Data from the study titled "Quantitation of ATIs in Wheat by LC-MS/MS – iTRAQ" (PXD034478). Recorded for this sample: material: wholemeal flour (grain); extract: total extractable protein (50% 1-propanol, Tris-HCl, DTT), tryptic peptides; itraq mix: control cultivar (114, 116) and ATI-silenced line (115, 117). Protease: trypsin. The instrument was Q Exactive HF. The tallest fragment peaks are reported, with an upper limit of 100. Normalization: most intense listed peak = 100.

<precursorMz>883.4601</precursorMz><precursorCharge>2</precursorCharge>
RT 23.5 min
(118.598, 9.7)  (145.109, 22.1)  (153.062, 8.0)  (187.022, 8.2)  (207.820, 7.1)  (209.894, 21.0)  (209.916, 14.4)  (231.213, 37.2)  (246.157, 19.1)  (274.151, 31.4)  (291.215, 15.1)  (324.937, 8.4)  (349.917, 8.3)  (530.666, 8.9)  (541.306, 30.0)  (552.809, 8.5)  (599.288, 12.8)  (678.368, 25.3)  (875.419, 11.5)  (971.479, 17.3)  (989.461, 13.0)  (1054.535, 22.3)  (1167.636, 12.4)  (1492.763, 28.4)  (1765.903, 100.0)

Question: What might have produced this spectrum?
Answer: [iTRAQ4plex]-EPNNLYNVHSYK[iTRAQ4plex], 0.99

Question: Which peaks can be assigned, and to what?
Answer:
ion	m/z
whole tag	145.11
a1+	246.16
b1+	274.15
y1+	291.22
y3+	541.31
b4+	599.29
y4+	678.37
b7-H2O+	971.48
y7+	1054.54
y8+	1167.64
y11+	1492.76
parent+	1765.90

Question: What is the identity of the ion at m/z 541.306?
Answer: m/z 541.306 is y3+: the last 3 residues (SYK), charge 1+.